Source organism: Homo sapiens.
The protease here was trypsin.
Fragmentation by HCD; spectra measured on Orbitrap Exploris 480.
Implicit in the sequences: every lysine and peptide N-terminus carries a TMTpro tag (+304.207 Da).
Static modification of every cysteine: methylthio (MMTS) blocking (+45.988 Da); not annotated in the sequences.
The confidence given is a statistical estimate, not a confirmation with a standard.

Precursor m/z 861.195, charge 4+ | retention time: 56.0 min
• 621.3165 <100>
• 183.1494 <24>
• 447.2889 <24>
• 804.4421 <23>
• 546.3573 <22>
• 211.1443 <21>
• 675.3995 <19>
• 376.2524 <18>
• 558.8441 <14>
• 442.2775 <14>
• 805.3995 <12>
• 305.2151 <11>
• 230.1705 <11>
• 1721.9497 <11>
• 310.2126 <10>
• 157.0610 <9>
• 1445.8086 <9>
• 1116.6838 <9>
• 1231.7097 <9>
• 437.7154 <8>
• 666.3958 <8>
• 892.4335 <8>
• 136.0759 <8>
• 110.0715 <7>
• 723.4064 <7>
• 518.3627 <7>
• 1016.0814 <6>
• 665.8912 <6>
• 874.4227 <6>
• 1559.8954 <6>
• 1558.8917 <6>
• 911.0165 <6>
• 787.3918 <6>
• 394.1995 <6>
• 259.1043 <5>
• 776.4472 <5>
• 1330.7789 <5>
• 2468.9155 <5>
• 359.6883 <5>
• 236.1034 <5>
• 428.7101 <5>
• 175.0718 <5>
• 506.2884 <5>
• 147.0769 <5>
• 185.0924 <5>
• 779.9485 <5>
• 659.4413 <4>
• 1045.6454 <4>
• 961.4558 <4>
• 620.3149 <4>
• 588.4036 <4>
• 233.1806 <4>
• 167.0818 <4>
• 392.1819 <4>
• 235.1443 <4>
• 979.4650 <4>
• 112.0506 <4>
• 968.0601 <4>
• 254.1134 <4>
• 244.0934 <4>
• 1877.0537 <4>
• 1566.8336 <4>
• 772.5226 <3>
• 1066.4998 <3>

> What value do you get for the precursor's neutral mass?
The neutral mass is 3440.751 Da, from (m/z − 1.00728) × 4.

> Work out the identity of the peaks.
136.0759 immonium Y
147.0769 internal-SS-CO
157.0610 internal-SS-H2O
167.0818 internal-PS-H2O
175.0718 internal-SS
183.1494 internal-PL-CO
185.0924 internal-PS
211.1443 internal-PL
259.1043 internal-SGN
305.2151 cleaved tag
310.2126 internal-PLV
392.1819 internal-YLD
442.2775 y4
506.2884 b3
558.8441 y8 2+
621.3165 b4
665.8912 y10 2+
666.3958 y10 2+ isotope
723.4064 y11 2+
779.9485 y12 2+
787.3918 b6-H2O
805.3995 b6
874.4227 b7-H2O
892.4335 b7
911.0165 y14 2+
961.4558 b8-H2O
979.4650 b8
1016.0814 y16 2+
1045.6454 y7
1066.4998 b9
1116.6838 y8
1231.7097 y9
1330.7789 y10
1445.8086 y11
1558.8917 y12
1559.8954 y12 isotope
1721.9497 y13

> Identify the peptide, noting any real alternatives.
GSGDPSSSSSSGNPLVYLDVDANGKPLGR
Est. probability: 99%

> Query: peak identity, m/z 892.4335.
m/z 892.4335 is identified as b7, representing the first 7 residues (GSGDPSS), charge 1+.

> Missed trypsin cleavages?
No, none.

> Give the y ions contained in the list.
y4, y7, y8, y9, y10, y11, y12, y13, y14 and y16.